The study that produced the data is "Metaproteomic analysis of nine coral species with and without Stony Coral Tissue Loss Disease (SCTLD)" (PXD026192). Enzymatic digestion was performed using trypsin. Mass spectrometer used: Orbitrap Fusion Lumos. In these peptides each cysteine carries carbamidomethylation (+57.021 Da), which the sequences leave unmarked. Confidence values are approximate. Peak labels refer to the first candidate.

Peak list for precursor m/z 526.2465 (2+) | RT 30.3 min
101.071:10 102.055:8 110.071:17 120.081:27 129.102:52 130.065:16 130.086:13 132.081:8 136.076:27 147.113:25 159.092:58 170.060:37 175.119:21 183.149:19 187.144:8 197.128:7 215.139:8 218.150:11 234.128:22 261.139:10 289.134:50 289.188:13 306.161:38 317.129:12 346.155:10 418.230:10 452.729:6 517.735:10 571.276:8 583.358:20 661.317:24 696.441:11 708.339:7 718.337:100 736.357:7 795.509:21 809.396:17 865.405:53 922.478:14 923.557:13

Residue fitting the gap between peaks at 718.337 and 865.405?
The distance between the peaks is 147.068, which fits the residue mass of phenylalanine (F), 147.068.

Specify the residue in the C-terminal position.
Lysine, symbol K.

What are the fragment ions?
- 147.113: y1 +K
- 218.150: y2 +A
- 289.188: y3 +A
- 418.230: y4 +E
- 661.317: y7 +GGE
- 718.337: y8 +G
- 865.405: y9 +F
- 129.102: y1-H2O
- 130.086: y1-NH3
- 306.161: a2
- 517.735: parent-NH3++
- 102.055: imm(E)
- 120.081: imm(F)
- 159.092: imm(W)

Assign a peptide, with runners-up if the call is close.
WFGGGEEAAK
Posterior probability: 99%